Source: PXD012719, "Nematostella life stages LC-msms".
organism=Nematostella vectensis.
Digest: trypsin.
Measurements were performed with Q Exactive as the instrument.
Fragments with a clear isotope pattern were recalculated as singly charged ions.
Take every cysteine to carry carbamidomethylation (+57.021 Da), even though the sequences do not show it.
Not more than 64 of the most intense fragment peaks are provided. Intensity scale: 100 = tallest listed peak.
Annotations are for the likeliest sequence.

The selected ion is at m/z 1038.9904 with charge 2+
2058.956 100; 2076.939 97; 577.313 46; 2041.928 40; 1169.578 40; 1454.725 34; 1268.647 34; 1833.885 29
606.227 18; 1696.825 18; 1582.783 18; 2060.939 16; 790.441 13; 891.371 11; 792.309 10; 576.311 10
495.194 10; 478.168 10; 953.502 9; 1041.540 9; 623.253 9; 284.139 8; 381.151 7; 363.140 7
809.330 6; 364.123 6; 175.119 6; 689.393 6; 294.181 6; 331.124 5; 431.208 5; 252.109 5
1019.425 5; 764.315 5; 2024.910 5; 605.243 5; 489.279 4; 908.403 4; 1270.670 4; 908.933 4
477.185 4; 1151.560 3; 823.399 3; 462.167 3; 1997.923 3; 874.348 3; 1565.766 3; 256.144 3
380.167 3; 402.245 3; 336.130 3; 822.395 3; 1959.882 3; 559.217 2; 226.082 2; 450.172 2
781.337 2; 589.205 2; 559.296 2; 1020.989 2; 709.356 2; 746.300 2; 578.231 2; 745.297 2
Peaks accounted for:
175.119 y1
226.082 b2-H2O
252.109 internal HN
363.140 b3-H2O
364.123 b3-NH3
380.167 internal HNQ
381.151 b3
402.245 y3
477.185 b4-H2O
478.168 b4-NH3
489.279 y4
495.194 b4
576.311 y5
605.243 b5-H2O
606.227 b5-NH3
623.253 b5
689.393 y6
781.337 a6
790.441 y7
792.309 b6-NH3
809.330 b6
891.371 b7-NH3
908.403 b7
908.933 y15-NH3 2+
953.502 y8
1019.425 b8-H2O
1151.560 y10-H2O
1169.578 y10
1268.647 y11
1454.725 y12
1565.766 y13-NH3
1582.783 y13
1696.825 y14
1833.885 y15
Best candidate: QDHNQWVESYTLSSNLR
Est. probability: 0.99
Modified residues: none
Chemical formula: C89H133N27O31
Theoretical neutral mass: 2075.9661 Da
Share of listed intensity explained: 48%